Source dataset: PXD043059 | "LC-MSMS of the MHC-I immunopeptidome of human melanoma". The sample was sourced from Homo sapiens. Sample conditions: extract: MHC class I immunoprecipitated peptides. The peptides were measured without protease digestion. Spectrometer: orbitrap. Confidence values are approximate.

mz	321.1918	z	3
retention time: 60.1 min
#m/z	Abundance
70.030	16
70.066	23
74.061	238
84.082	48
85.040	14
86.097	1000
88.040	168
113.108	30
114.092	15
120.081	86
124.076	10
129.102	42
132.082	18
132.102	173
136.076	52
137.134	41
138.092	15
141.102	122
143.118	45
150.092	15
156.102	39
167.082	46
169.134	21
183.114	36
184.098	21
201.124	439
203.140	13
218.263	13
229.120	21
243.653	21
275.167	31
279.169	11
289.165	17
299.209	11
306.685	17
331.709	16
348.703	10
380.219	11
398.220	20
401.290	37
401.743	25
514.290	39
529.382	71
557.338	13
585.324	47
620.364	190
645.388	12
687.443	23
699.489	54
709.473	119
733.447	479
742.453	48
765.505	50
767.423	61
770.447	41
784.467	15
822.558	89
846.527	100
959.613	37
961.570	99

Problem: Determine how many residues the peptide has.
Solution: Its length is 8 residues.

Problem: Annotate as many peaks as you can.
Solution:
- immonium L/I, 86.097
- y6, 733.447
- a2, 201.124
- y1, 132.102
- a1, 88.040
- y7, 846.527
- immonium F, 120.081
- b2, 229.120
- b5^2+, 306.685
- y5^2+, 331.709
- y1-18, 114.092
- y2, 203.140
- y5-17, 645.388
- b6^2+, 380.219

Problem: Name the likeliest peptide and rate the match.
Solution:
1) DLARRFAL (prob. 0.99)

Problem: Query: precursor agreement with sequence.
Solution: Calculated m/z 321.1908 implies an error of +3.2 ppm.

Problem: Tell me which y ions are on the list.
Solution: y1, y2, y5, y6 and y7.

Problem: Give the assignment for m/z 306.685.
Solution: m/z 306.685: b5^2+, the first 5 residues (DLARR), charge 2+.